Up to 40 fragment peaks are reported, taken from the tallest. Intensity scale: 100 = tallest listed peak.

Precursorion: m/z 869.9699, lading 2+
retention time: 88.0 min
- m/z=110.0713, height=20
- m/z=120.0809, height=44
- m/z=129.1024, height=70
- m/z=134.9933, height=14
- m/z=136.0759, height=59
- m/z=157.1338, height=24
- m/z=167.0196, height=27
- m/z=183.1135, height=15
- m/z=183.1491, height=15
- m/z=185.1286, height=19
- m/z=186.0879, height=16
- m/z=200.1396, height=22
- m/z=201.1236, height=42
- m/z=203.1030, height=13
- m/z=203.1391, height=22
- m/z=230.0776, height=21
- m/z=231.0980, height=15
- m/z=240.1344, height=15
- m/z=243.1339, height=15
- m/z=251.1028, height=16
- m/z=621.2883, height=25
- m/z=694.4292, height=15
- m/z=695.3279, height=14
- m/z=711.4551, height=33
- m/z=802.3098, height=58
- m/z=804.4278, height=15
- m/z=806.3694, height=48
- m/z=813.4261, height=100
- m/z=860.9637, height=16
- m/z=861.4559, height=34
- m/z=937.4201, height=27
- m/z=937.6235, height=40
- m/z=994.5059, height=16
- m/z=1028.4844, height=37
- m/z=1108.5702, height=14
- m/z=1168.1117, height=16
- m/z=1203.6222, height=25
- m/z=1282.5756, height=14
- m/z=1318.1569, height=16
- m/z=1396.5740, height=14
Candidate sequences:
1. [Acetyl]-GNRGMEDLIPLVNRL - 60%
Measured neutral mass: 1737.925 Da
Peak assignments: 711.46 y6 | 937.62 y8 | 802.31 b7 | 1028.48 b9 | 804.43 b14(2+) | 694.43 y6-NH3 | 186.09 a2 | 860.96 p-H2O(2+) | 861.46 p-NH3(2+)

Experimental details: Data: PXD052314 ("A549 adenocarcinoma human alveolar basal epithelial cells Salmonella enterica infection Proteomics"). The study covers Escherichia coli and Homo sapiens. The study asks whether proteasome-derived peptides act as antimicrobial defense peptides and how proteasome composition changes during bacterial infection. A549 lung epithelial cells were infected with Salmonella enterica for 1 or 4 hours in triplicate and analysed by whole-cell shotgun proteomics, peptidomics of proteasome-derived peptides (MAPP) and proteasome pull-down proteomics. Recorded for this sample: strain: A549; material: cells. The peptides were measured without protease digestion. Recorded with HCD fragmentation (instrument: Orbitrap Exploris 480).